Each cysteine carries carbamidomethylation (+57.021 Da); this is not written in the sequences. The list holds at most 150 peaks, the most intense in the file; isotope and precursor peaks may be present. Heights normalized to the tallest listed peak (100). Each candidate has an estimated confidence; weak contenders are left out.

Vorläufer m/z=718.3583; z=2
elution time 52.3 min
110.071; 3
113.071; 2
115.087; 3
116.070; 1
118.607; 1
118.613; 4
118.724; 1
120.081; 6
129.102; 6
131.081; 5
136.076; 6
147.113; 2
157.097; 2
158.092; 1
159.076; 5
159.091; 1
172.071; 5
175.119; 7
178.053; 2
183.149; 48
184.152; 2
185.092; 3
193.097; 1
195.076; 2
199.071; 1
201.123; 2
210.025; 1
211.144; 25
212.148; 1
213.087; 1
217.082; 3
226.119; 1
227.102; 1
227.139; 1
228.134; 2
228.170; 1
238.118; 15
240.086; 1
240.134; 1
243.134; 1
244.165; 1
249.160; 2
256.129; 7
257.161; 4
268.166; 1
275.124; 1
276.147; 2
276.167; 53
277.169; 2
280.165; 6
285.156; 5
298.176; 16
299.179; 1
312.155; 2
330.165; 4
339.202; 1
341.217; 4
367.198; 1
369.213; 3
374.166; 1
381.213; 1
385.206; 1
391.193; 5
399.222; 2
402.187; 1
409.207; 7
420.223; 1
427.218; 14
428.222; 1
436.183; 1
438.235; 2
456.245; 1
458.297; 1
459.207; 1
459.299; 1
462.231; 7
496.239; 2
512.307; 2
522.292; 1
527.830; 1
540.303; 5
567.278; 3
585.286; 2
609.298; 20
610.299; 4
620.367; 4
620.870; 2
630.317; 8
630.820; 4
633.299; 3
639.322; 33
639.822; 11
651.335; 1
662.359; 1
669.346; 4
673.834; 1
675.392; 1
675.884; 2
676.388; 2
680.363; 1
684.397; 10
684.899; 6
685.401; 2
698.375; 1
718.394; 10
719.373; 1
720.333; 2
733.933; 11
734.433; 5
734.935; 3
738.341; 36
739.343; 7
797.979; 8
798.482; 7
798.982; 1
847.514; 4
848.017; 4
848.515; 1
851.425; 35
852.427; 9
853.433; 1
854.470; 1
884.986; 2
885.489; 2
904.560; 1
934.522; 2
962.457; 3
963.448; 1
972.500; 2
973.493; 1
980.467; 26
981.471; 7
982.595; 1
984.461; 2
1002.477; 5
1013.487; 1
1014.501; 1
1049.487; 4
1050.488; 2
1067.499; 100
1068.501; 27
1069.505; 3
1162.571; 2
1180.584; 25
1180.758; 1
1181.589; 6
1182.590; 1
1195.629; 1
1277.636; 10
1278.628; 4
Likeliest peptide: ASPLSEIEFADTR
Reliability: secure
Runners-up: none
Calculated mass: 1434.6991 Da
Precursor mass error: +2.1 ppm
Matched intensity: 76%
Backbone bonds with an ion: 11 of 12
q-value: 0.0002
Neutral mass: 1434.702 Da
Stretches of unproven order: A1-S2
Labelled peaks: 120.081 is imm. F, 131.081 is a2, 157.097 is internal SP-CO, 158.092 is y1-NH3, 159.076 is b2, 175.119 is y1, 183.149 is internal PL-CO, 184.152 is internal PL-CO isotope, 185.092 is internal SP, 199.071 is internal SE-H2O, 201.123 is internal LS, 211.144 is internal PL, 212.148 is internal PL isotope, 217.082 is internal SE, 228.134 is a3, 238.118 is b3-H2O, 243.134 is internal EI, 256.129 is b3, 276.167 is y2, 277.169 is y2 isotope, 280.165 is internal SPL-H2O, 298.176 is internal SPL, 299.179 is internal SPL isotope, 312.155 is internal LSE-H2O, 330.165 is internal LSE, 341.217 is a4, 369.213 is b4, 374.166 is y3-NH3, 385.206 is internal SPLS, 391.193 is y3, 427.218 is internal PLSE, 428.222 is internal PLSE isotope, 438.235 is b5-H2O, 456.245 is b5, 459.207 is internal SEIE, 462.231 is y4, 540.303 is internal PLSEI, 567.278 is b6-H2O, 585.286 is b6, 609.298 is y5, 610.299 is y5 isotope, 630.317 is y11-H2O^2+, 630.820 is y11-H2O^2+ isotope, 639.322 is y11^2+, 639.822 is y11^2+ isotope, 669.346 is internal PLSEIE, 673.834 is y12-H2O^2+, 680.363 is b7-H2O, 698.375 is b7, 720.333 is y6-H2O, 738.341 is y6, 739.343 is y6 isotope, 851.425 is y7, 852.427 is y7 isotope, 853.433 is y7 2nd isotope, 962.457 is y8-H2O, 963.448 is y8-NH3, 980.467 is y8, 981.471 is y8 isotope, 1049.487 is y9-H2O, 1050.488 is y9-H2O isotope, 1067.499 is y9, 1068.501 is y9 isotope, 1069.505 is y9 2nd isotope, 1162.571 is y10-H2O, 1180.584 is y10, 1181.589 is y10 isotope, 1182.590 is y10 2nd isotope, 1277.636 is y11

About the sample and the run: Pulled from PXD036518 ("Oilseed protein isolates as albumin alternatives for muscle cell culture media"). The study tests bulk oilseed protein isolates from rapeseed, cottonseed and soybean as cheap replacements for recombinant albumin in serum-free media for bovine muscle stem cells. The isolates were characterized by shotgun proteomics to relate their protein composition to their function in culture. Experimental condition: organism: Brassica napus; material: rapeseed protein isolate; extract: alkaline extraction, acid precipitation, soluble at pH 7.2, ultrafiltration 3 kDa. Digestion protease: trypsin. Acquired on Orbitrap Exploris 480 with HCD.